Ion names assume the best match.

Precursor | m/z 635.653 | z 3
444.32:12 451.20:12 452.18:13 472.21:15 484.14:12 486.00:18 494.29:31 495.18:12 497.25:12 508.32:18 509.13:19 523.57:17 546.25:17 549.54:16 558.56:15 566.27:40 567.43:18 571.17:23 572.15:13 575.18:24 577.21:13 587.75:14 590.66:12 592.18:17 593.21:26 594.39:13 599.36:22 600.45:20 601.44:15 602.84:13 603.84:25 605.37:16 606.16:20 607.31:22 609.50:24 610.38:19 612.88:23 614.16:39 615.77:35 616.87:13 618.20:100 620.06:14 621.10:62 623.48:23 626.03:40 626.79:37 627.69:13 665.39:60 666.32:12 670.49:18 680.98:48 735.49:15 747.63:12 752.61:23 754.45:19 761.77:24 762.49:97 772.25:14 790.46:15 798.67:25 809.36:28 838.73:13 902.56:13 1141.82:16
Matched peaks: y3 451.20 | y4 566.27 | y5 665.39 | y10++ 618.20 | b5 599.36 | b11++ 621.10 | b12++ or b6 670.49 | y4 13C 567.43 | y5 13C 666.32
Likeliest peptide: LQQTQAQVDEVVDIM(+31.99)R
Match probability: 40%
Observed mass: 1903.937 Da

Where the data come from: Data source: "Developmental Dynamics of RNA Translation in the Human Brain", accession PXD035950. The sample comes from Homo sapiens. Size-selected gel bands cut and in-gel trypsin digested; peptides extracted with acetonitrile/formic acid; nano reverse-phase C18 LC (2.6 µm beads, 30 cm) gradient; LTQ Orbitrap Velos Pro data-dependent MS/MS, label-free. Sample conditions: material: neurons. Digestion was done with trypsin. Instrument: LTQ Orbitrap Velos; fragmentation: CID. The fragment scans are low resolution (about ±0.5 m/z).